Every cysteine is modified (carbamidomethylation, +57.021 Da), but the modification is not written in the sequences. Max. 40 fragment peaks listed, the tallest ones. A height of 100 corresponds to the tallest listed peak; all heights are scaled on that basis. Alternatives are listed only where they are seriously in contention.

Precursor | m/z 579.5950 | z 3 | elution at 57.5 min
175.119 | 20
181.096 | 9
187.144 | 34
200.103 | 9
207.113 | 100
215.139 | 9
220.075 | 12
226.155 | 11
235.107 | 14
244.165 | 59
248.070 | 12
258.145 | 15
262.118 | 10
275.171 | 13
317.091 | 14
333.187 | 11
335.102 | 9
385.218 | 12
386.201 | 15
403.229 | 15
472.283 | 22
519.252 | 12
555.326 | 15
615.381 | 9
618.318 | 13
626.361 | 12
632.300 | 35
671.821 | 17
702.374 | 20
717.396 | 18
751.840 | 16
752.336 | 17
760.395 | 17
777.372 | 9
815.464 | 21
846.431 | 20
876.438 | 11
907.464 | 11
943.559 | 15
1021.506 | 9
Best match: AYCSSFNFKGGDQQK, firm
PTMs: only the fixed ones | Molecular formula: C75H109N21O25S | Backbone bonds with an ion: 8 of 14 | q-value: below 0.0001 | From protein: Energy-dependent translational throttle protein EttA (ettA, Q5LW96) | Observed mass: 1735.763 Da
Assignments: 275.171 is y2 | 403.229 is y3 | 632.300 is y6 | 760.395 is y7 | 907.464 is y8 | 1021.506 is y9 | 671.821 is y12^2+ | 751.840 is y13^2+ | 235.107 is b2 | 258.145 is y2-NH3 | 385.218 is y3-H2O | 386.201 is y3-NH3 | 207.113 is a2 | 317.091 is int. CSS-H2O | 335.102 is int. CSS | 752.336 is y13^2+ isotope

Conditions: The study covers Alteromonas macleodii and Ruegeria pomeroyi DSS-3. Sample conditions: strain: DSS-3; material: cells; medium: glucose + acetate. The protease used was trypsin. Instrument used: Orbitrap Fusion.